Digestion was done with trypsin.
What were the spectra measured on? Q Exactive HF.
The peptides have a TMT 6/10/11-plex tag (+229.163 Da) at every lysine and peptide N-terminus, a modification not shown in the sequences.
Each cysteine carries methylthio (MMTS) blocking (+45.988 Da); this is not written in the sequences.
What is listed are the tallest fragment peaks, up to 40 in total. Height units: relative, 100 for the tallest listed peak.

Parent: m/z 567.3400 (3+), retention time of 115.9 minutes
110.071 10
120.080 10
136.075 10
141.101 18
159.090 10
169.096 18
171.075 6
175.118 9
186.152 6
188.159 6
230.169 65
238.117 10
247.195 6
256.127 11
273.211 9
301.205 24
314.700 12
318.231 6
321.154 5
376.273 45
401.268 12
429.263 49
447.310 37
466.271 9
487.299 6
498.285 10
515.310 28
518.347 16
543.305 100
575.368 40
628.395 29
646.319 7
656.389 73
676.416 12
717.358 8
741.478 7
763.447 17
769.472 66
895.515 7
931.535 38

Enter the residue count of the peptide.
13 residues long.

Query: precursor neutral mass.
Mass (neutral) 1698.998 Da, computed as (m/z − 1.00728) × 3.

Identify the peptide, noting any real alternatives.
AQNIIPASTGAAK
Estimated confidence: 99%

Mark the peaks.
ion	m/z
y1	376.273
y2	447.310
y3	518.347
y4	575.368
y5	676.416
y6	763.447
y8	931.535
y8^2	466.271
b1	301.205
b2	429.263
b3	543.305
b4	656.389
b5	769.472
a1	273.211
a2	401.268
a3	515.310
a4	628.395
a5	741.478
internal PA-CO	141.101
internal PA	169.096
internal PAS-H2O	238.117
internal PAS	256.127
cleaved tag	230.169

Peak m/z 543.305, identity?
m/z 543.305 is identified as b3, representing the first 3 residues (AQN), charge 1+.

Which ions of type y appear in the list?
y1, y2, y3, y4, y5, y6 and y8.